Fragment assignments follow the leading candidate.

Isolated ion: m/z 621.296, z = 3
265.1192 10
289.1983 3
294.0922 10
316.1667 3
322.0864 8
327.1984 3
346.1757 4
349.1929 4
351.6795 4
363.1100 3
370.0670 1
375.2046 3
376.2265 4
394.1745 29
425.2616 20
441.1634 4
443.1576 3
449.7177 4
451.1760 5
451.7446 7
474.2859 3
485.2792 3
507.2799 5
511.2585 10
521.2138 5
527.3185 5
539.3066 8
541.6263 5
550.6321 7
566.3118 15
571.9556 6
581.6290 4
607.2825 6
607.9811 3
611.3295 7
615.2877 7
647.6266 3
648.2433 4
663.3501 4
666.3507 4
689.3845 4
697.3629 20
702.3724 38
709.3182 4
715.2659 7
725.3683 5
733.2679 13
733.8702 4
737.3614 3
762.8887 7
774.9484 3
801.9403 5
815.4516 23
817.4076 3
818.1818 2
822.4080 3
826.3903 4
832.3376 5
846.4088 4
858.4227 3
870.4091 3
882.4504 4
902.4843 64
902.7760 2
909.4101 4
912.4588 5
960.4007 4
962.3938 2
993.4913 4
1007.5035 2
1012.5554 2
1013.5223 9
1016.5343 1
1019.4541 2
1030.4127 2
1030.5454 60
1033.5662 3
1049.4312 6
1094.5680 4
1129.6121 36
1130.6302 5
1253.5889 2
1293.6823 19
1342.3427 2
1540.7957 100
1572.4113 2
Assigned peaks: 425.2616 is y3 +HLR; 539.3066 is y4 +N; 702.3724 is y5 +Y; 815.4516 is y6 +L; 902.4843 is y7 +S; 451.7446 is y7 2+; 1030.5454 is y8 +Q; 1129.6121 is y9 +V; 697.3629 is y11 2+ +TY; 1540.7957 is y12 +F; 322.0864 is b2 +C(cys)V; 733.2679 is b5 +FTY; 832.3376 is b6 +V; 960.4007 is b7 +Q; 1013.5223 is y8-NH3; 715.2659 is b5-H2O; 1030.4127 is b8-NH3; 294.0922 is a2; 441.1634 is a3; 615.2877 is precursor-H2O 3+; 265.1192 is internal TY; 511.2585 is internal VFTY
Best hit: C(cys)VFTYVQSLYNHLR
Confidence: 85%
Mods: cysteinylation on C1 | Share of listed intensity explained: 61% | Order taken from the database: C1-V2, T4-Y5, H12-R14

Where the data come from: The sample derives from Homo sapiens. Proteolysis: trypsin. Note that the instrument was timsTOF Pro. Processing: isotope clusters collapsed and converted to charge 1; other peaks left as measured.